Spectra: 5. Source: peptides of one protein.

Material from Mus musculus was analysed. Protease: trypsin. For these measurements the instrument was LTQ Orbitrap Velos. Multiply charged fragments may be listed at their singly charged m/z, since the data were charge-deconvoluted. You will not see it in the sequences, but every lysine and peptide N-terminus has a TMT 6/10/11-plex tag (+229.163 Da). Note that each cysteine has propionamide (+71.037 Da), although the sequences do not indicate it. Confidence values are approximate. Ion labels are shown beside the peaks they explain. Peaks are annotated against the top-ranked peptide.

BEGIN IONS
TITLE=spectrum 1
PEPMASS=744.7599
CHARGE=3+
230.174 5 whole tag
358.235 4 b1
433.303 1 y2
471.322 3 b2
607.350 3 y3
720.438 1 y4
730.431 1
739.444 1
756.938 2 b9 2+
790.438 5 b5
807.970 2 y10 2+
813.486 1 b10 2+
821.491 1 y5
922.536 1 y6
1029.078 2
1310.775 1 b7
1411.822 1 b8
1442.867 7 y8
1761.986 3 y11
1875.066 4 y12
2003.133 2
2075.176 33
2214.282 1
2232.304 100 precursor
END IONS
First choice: QIFGDYKTTICGK
Est. probability: 99%

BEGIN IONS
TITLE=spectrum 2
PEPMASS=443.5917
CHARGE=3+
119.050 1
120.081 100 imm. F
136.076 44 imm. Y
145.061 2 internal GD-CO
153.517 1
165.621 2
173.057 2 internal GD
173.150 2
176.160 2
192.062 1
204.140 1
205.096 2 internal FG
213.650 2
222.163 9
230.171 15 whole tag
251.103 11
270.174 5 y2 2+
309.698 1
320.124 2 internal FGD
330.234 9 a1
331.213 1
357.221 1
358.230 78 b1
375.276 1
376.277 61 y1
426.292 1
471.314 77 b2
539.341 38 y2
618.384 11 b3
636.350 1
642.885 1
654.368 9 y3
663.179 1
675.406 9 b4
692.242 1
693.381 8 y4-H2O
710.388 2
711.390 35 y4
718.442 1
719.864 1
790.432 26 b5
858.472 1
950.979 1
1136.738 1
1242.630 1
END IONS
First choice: QIFGDYK
Est. probability: 99%

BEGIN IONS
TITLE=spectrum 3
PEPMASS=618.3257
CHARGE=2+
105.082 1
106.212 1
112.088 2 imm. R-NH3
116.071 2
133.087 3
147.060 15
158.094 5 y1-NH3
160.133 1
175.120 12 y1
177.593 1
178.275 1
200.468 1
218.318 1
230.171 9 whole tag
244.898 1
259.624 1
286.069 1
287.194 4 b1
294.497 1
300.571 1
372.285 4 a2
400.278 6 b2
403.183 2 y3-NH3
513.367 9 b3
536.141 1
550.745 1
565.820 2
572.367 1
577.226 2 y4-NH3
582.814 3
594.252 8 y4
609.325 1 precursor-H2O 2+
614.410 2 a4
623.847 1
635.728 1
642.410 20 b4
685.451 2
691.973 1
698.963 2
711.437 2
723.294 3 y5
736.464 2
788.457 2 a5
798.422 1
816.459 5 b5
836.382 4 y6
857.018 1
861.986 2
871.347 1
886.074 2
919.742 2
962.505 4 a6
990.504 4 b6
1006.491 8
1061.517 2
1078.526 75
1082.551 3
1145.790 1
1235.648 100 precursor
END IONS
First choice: GLLECCAR
Est. probability: 99%

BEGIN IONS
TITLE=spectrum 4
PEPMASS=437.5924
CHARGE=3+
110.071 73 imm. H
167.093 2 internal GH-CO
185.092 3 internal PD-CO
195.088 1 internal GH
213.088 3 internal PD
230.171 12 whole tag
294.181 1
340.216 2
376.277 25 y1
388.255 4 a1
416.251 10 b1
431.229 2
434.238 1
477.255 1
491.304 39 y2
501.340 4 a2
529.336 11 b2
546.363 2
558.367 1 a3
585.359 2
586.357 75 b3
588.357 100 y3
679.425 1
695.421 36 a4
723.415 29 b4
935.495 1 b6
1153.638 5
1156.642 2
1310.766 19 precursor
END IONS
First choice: WLGHPDK
Est. probability: 99%

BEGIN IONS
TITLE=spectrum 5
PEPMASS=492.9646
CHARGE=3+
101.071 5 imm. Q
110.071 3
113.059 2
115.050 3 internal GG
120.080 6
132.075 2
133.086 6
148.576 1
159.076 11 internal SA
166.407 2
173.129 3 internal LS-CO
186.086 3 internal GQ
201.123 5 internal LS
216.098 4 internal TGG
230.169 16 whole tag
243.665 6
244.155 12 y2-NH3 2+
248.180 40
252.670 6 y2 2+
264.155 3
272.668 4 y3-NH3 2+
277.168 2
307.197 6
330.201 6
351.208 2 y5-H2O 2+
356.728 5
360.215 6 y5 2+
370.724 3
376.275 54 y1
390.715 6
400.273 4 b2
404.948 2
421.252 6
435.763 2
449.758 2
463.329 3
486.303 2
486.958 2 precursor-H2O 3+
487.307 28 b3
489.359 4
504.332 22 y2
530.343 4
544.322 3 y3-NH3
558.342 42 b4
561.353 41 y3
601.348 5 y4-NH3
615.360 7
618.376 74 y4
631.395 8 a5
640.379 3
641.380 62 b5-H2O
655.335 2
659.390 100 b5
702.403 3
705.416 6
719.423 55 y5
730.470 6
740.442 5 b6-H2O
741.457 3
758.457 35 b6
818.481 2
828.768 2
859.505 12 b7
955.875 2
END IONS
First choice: GLSATVTGGQK
Est. probability: 99%

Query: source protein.
Myelin proteolipid protein (Plp1, P60202).

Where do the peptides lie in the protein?
GLLECCAR (2-9), QIFGDYK (99-105), QIFGDYKTTICGK (99-111), GLSATVTGGQK (112-122), WLGHPDK (145-151).

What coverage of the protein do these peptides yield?
39 of 277 residues; coverage 14%.